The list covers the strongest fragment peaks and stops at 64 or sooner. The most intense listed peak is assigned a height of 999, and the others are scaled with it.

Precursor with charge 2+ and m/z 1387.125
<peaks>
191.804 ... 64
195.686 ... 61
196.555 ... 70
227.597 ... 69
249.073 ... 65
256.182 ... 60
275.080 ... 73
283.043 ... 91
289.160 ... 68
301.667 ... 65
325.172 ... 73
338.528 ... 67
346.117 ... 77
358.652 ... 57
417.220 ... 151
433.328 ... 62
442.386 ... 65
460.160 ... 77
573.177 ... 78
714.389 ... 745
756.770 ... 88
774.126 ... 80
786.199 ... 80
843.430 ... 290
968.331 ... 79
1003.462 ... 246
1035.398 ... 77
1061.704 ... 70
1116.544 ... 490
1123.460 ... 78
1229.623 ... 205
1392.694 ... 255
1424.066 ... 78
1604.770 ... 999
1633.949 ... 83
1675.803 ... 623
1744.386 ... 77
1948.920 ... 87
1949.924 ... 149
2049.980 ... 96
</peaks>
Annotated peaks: {"289.160": "y2 +NR", "417.220": "y3 +Q", "714.389": "y6 +PSI", "843.430": "y7 +E", "1003.462": "y8 +C[Carbamidomethyl]", "1116.544": "y9 +L", "1229.623": "y10 +I", "1392.694": "y11 +Y", "1604.770": "y13 +PD", "1675.803": "y14 +A", "1948.920": "y16 +C[Carbamidomethyl]I", "2049.980": "y17 +T", "968.331": "b8-NH3", "275.080": "internal-NC[Carbamidomethyl]", "346.117": "internal-C[Carbamidomethyl]GQ", "460.160": "internal-NC[Carbamidomethyl]GQ", "1949.924": "y16 isotope"}
Proposed peptide: YTNC[Carbamidomethyl]GQTC[Carbamidomethyl]IAPDYILC[Carbamidomethyl]EPSIQNR (confidence 99%)
Modifications: carbamidomethylation on C4, carbamidomethylation on C8 and carbamidomethylation on C16
Elemental formula: C116H181N33O40S3
Bond coverage: 12 of 22
Protein match: Aldehyde dehydrogenase (aldh3a2b, A0A671W9Z7)
Residues: 237-259
Organism: Sparus aurata
Order taken from the database: Y1-Q6, C8-I9, P11-D12, P18-I20, N22-R23

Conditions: Sample from Sparus aurata. Recorded for this sample: material: liver; trial: net handling; time: 45 days. Peptides were generated by digestion with trypsin. Which instrument? Q Exactive.